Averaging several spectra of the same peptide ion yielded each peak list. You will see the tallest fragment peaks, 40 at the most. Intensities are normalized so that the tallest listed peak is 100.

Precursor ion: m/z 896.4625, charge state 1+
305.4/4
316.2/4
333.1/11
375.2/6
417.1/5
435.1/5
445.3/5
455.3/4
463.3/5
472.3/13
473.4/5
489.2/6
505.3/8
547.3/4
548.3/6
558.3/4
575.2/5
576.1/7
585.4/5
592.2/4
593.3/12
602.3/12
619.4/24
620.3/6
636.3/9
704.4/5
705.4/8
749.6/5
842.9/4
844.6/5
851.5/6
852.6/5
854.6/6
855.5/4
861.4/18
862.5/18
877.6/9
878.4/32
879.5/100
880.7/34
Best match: FIFNAER, very strong, 99%
Calculated monoisotopic mass: 895.4552 Da
Source protein: Ribonuclease R (rnr, P21499)
Species: Escherichia coli
Stretches of unproven order: F1-I2, F3-A5, E6-R7
Fragment matches: 472.3 y4-NH3 | 473.4 y4-NH3 iso1 | 593.3 b5 | 636.3 y5 | 878.4 precursor-H2O | 879.5 precursor-NH3

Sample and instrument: Organism: Escherichia coli. MS/MS fragmentation: CID. MS2 resolution: low (0.5 m/z tolerance).